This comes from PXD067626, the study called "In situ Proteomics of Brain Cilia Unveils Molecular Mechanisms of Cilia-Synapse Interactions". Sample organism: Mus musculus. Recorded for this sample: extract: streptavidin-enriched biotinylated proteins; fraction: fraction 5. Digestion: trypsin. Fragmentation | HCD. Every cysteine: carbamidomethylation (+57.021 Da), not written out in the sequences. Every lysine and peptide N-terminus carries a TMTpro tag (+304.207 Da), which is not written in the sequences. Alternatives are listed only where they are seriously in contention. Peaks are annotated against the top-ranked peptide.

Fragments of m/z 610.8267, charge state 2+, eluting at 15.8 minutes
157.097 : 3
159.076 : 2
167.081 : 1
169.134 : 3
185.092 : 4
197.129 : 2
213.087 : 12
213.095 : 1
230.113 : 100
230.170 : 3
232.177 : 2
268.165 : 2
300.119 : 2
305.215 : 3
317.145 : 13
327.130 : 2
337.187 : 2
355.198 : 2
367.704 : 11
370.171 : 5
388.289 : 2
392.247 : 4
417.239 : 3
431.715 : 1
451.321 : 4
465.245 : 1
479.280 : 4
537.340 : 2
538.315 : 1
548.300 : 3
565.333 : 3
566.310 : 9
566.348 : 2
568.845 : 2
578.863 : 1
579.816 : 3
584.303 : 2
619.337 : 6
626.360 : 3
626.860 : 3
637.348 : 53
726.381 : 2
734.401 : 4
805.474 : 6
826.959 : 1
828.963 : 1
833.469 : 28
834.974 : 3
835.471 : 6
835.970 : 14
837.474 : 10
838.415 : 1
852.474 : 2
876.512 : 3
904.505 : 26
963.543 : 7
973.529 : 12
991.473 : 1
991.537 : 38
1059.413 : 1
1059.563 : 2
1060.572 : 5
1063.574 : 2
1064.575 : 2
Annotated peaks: internal SP-CO at 157.10; internal SA at 159.08; internal SP-H2O at 167.08; internal PV-CO at 169.13; internal SP at 185.09; internal PV at 197.13; y2-NH3 at 213.09; y2 at 230.11; internal APV at 268.17; y3-NH3 at 300.12; cleaved tag at 305.22; y3 at 317.15; internal SAPV at 355.20; y4-H2O at 370.17; b1 at 392.25; b2 at 479.28; a3 at 538.32; b3-H2O at 548.30; b3 at 566.31; y6 at 584.30; b4-H2O at 619.34; b4 at 637.35; b5 at 734.40; a6 at 805.47; b6 at 833.47; a7 at 876.51; b7 at 904.51; a8 at 963.54; b8-H2O at 973.53; b8 at 991.54
Assignment: SSSAPVASPN (confidence 99%)
Formula: C45[13C]7H86N12[15N]2O19 | Calculated monoisotopic mass: 1219.6369 Da | Precursor error: +1.6 ppm | Residues the ladder does not order: P9-N10